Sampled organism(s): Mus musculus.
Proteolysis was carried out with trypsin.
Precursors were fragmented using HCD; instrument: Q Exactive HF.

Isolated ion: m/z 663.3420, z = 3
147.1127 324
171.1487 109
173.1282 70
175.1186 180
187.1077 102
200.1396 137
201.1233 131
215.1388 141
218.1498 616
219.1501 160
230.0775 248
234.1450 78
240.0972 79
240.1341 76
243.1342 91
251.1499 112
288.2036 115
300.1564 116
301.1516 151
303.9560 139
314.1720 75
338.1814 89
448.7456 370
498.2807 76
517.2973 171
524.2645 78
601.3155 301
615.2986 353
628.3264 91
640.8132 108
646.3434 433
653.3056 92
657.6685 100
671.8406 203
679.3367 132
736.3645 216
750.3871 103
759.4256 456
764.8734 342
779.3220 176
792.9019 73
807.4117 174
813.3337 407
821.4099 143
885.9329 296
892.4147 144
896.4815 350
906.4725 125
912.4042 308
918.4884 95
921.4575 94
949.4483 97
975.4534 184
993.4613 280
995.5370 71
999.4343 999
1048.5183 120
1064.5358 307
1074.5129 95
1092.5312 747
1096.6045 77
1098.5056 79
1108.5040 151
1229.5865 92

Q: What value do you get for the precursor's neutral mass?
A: 1987.004 Da [(m/z − 1.00728) × 3].

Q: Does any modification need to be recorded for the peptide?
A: No reportable modification.

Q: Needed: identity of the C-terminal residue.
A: Lysine, i.e. K.

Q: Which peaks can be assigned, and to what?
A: 147.1127 (y1) | 200.1396 (y2-H2O) | 201.1233 (y2-NH3) | 215.1388 (internal LT) | 218.1498 (y2) | 243.1342 (internal EL) | 251.1499 (internal HL) | 300.1564 (internal LEG) | 314.1720 (internal LEA) | 338.1814 (internal TVH) | 448.7456 (y8 2+) | 498.2807 (y9 2+) | 517.2973 (y5) | 601.3155 (y16 3+) | 615.2986 (b11 2+) | 628.3264 (y6-H2O) | 646.3434 (y6) | 657.6685 (precursor-NH3 3+) | 671.8406 (b12 2+) | 736.3645 (b13 2+) | 759.4256 (y7) | 764.8734 (b14 2+) | 779.3220 (b7) | 821.4099 (b15 2+) | 885.9329 (b16 2+) | 892.4147 (b8) | 896.4815 (y8) | 921.4575 (b17 2+) | 975.4534 (b9-H2O) | 993.4613 (b9) | 1064.5358 (a10) | 1074.5129 (b10-H2O) | 1092.5312 (b10) | 1096.6045 (y10) | 1229.5865 (b11)

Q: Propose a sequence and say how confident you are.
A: ADSGRYELTVHLEGLEAK
Assignment confidence: 0.99